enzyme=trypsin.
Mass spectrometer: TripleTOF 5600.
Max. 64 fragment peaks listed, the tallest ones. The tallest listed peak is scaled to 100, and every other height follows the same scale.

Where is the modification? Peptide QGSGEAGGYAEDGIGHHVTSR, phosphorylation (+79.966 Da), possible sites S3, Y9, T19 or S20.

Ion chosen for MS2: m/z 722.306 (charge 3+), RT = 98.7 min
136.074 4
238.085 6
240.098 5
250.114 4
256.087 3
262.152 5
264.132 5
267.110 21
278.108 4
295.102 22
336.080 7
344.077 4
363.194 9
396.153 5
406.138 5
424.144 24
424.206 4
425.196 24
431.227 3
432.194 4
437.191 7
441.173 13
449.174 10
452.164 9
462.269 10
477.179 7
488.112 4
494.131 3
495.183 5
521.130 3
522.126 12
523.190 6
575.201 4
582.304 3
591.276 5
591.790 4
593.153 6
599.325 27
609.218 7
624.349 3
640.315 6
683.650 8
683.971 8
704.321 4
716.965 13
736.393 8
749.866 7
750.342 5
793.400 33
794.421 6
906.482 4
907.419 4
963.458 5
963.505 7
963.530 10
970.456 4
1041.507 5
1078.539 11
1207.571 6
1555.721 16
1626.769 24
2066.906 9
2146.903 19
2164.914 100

The ion evidence from y14++ at 749.866, y15+ at 1555.721 and y16+ at 1626.769 matches a modified S3 and not a modification on Y9. It is S3, and not T19, that fits y5+ at 599.325, y7+ at 793.400 and y16+ at 1626.769. The assignment to S3 agrees with y5+ at 599.325, y7+ at 793.400 and y16+ at 1626.769, while the assignment to S20 does not. The site is S3: QGS[+79.9663]GEAGGYAEDGIGHHVTSR.

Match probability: 99%
Peak identities: 136.074: imm. Y | 262.152: y2+ | 363.194: y3+ | 441.173: b5-H3PO4+ | 462.269: y4+ | 521.130: b5-H2O+ | 522.126: b5-NH3+ | 582.304: y5-NH3+ | 593.153: b6-NH3+ | 599.325: y5+ | 736.393: y6+ | 749.866: y14++ | 793.400: y7+ | 906.482: y8+ | 963.505: y9+ | 1078.539: y10+ | 1207.571: y11+ | 1555.721: y15+ | 1626.769: y16+ | 2164.914: parent+